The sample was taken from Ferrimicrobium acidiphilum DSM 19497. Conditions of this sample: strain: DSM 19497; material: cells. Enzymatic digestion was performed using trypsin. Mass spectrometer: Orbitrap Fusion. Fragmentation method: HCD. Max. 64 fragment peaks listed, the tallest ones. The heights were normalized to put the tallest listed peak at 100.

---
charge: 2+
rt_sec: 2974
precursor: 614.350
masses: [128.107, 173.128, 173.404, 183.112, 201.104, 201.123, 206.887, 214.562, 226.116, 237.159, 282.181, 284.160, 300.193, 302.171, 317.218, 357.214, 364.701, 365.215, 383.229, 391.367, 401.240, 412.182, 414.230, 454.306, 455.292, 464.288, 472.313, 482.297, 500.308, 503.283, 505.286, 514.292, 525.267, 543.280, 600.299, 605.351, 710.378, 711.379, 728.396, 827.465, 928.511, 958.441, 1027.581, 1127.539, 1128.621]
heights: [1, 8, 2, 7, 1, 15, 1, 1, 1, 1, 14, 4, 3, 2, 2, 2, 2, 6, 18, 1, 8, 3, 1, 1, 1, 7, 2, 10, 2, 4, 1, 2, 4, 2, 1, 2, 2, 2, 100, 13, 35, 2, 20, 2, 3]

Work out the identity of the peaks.
  317.218 y3
  503.283 y5
  728.396 y7
  364.701 y7²⁺
  827.465 y8
  414.230 y8²⁺
  928.511 y9
  1027.581 y10
  514.292 y10²⁺
  1128.621 y11
  201.123 b2
  300.193 b3
  401.240 b4
  500.308 b5
  710.378 y7-H2O
  505.286 y10-H2O²⁺
  183.112 b2-H2O
  282.181 b3-H2O
  383.229 b4-H2O
  482.297 b5-H2O
  173.128 a2
  472.313 a5
  605.351 p-H2O²⁺
  284.160 int TVT-H2O
  302.171 int TVT
  412.182 int PQGE
  525.267 int PQGEL

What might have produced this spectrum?
#1 VTVTVPQGELGK - 99%

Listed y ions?
y3, y5, y7, y8, y9, y10 and y11.

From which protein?
Uncharacterized protein (FEAC_07620, A0A0D8FVL6), residues 79 to 90.